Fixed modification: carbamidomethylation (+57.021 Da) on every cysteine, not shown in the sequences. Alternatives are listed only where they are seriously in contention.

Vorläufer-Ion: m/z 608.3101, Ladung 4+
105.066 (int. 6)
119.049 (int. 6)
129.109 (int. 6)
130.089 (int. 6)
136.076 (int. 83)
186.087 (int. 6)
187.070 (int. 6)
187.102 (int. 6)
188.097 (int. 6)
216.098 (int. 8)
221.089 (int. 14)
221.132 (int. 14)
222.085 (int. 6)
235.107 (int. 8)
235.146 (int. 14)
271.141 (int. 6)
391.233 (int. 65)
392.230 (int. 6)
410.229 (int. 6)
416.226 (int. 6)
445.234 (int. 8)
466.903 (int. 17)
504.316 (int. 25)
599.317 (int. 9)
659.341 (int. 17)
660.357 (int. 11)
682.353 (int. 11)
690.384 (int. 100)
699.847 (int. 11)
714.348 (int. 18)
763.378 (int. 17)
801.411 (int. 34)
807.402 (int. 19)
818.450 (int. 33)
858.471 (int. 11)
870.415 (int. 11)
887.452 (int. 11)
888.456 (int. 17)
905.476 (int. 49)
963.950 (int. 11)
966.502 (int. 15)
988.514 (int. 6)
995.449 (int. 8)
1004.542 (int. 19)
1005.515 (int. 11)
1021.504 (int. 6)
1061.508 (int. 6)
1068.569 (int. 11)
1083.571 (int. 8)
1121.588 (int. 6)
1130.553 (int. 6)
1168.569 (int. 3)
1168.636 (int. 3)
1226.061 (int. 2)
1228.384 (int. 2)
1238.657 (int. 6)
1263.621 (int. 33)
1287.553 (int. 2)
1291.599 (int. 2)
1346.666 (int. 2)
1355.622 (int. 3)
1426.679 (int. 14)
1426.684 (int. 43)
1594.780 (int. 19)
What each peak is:
391.233 → y3
504.316 → y4
690.384 → y6
818.450 → y7
905.476 → y8
1004.542 → y9
1238.657 → y11
221.089 → b2
1263.621 → b12
1426.684 → b13
763.378 → b14++
963.950 → b18++
801.411 → y7-NH3
887.452 → y8-H2O
888.456 → y8-NH3
1594.780 → b15-H2O
186.087 → internal-AN
187.070 → internal-GE
216.098 → internal-SQ
235.107 → internal-AY
271.141 → internal-AQA
136.076 → imm(Y)
Best match: YGANPHQKPAQAYVSQGELPFK
How sure: fairly confident, 90%
Theoretical neutral mass: 2429.2128 Da
Share of listed intensity explained: 64%
Bond coverage: 9 of 21
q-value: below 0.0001
Measured neutral mass: 2429.211 Da

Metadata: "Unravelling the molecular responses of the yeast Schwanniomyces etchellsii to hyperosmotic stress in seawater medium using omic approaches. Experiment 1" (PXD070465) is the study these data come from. Sample conditions: organism: Schwanniomyces etchellsii; strain: CECT 11406; material: yeast cells. The peptides result from digestion with trypsin. Instrument for these spectra: TripleTOF 6600+.